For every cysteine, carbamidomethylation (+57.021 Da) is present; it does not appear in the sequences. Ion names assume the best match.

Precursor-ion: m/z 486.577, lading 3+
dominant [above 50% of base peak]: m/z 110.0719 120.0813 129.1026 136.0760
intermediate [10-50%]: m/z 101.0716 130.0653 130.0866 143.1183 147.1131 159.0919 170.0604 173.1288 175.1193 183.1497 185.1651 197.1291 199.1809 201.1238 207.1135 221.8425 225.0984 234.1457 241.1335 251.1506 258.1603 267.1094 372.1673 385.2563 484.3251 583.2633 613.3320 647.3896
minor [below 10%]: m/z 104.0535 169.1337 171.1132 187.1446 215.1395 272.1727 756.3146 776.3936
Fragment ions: y1 +K 147.1131; y2 +S 234.1457; y5 +HEL 613.3320; y6 +Y 776.3936; b2 +HS 225.0984; b3 +F 372.1673; b5 +PN 583.2633; y1-H2O 129.1026; y1-NH3 130.0866; int(LS-CO) 173.1288; int(LS) 201.1238; int(HE) 267.1094; imm(H) 110.0719; imm(F) 120.0813; imm(Y) 136.0760
Possible peptides:
1. HSFPNVYHELSK | 99%
Mods: none
Elemental formula: C67H96N18O19
Monoisotopic mass: 1456.7099 Da
Share of listed intensity explained: 61%
From protein: Lysophospholipase-like protein 1 (LYPLAL1, Q5VWZ2)
Residues: 204-215

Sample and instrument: Sample from Homo sapiens. The sample: material: bladder tissue; method: LC-MS/MS, Q Exactive HF. Fragmentation mode: HCD.